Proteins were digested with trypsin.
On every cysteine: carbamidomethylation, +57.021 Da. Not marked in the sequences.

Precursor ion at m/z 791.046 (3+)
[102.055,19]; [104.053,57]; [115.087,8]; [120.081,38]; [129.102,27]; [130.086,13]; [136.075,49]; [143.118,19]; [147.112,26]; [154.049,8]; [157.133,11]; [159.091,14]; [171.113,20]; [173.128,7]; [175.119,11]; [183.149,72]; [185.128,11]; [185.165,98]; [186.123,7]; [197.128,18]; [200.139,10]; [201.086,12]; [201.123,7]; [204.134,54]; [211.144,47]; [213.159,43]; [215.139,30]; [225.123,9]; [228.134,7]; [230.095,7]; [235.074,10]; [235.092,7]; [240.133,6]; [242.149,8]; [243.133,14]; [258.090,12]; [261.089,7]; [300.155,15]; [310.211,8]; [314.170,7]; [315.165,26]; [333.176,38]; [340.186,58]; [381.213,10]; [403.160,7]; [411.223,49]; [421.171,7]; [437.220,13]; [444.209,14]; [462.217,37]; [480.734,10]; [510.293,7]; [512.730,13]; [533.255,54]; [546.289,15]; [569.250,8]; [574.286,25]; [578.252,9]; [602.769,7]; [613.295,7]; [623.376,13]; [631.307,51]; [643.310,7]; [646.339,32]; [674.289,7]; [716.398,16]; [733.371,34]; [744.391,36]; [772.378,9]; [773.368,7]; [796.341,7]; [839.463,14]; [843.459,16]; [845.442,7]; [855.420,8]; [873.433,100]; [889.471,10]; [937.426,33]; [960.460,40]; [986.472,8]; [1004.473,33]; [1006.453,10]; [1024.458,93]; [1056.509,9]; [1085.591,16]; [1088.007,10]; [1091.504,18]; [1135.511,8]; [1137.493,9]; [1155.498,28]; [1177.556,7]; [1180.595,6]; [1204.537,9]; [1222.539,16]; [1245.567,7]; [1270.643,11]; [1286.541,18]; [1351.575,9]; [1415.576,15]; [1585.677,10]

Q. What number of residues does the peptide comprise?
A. A total of 22 residues.

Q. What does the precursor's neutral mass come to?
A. 2370.116 Da, where the mass equals 3 times (m/z − 1.00728).

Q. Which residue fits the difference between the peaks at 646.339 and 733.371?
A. The gap amounts to 87.032; the matching residue is serine (S) at residue mass 87.032.

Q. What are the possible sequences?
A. VLPIEAYGIEMMSM[Oxidation]GSLAEEGK
Posterior probability: 99%
Runners-up: -

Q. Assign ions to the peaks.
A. 102.055 [immonium E], 104.053 [immonium M], 129.102 [y1-H2O], 130.086 [y1-NH3], 136.075 [immonium Y], 143.118 [int GI-CO], 147.112 [y1], 157.133 [int LA-CO], 171.113 [int GI], 173.128 [int SL-CO], 183.149 [int LP-CO], 185.128 [int LA], 185.165 [a2], 186.123 [y2-H2O], 201.086 [int EA], 201.123 [int SL], 204.134 [y2], 211.144 [int LP], 213.159 [b2], 215.139 [int IE-CO], 225.123 [int IE-H2O], 235.074 [int SM[Oxidation]], 243.133 [int IE], 261.089 [int EM], 300.155 [int GIE], 310.211 [b3], 314.170 [int IEA], 315.165 [y3-H2O], 333.176 [y3], 340.186 [int PIE], 411.223 [int PIEA], 421.171 [int EAYG], 444.209 [y4-H2O], 462.217 [y4], 480.734 [y10-CH4SO++], 512.730 [y10++], 533.255 [y5], 569.250 [y11-H2O++], 574.286 [int PIEAY], 578.252 [y11++], 623.376 [b6], 631.307 [int PIEAYG], 646.339 [y6], 733.371 [y7], 772.378 [y8-H2O], 773.368 [y8-NH3], 843.459 [b8], 873.433 [y9-CH4SO], 937.426 [y9], 960.460 [y10-CH4SO], 1006.453 [y10-H2O], 1024.458 [y10], 1085.591 [b10], 1091.504 [y11-CH4SO], 1137.493 [y11-H2O], 1155.498 [y11], 1222.539 [y12-CH4SO], 1286.541 [y12], 1351.575 [y13-CH4SO], 1415.576 [y13], 1585.677 [y15]

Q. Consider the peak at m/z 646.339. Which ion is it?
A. For m/z 646.339, the assignment is y6: the last 6 residues (LAEEGK), charge 1+.